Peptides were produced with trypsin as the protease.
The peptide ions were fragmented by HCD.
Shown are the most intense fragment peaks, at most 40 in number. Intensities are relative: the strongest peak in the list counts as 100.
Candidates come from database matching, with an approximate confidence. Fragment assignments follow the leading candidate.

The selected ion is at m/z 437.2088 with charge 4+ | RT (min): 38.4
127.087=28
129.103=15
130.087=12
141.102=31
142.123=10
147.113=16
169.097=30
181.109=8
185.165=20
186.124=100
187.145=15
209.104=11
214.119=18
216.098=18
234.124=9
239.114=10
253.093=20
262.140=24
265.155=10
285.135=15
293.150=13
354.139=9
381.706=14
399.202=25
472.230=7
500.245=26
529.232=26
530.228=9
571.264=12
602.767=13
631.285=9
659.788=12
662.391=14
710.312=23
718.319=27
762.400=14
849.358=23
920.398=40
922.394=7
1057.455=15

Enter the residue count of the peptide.
Length: 15 residues.

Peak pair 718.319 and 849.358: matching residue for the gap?
The spacing of 131.039 matches methionine (M), whose residue mass is 131.040.

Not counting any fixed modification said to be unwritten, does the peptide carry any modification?
None.

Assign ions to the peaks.
  147.113 y1 +K
  262.140 y2 +D
  399.202 y3 +H
  500.245 y4 +T
  631.285 y5 +M
  718.319 y6 +S
  849.358 y7 +M
  920.398 y8 +A
  1057.455 y9 +H
  529.232 y9^2
  602.767 y10^2 +F
  659.788 y11^2 +N
  710.312 y12^2 +T
  214.119 b2 +NV
  129.103 y1-H2O
  130.087 y1-NH3
  186.124 a2
  181.109 HA-CO internal
  209.104 HA internal
  216.098 TN internal
  239.114 TH internal
  253.093 HD internal
  285.135 FH internal
  354.139 THD internal

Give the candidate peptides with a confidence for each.
NVLTNFHAMSMTHDK (confidence 0.99)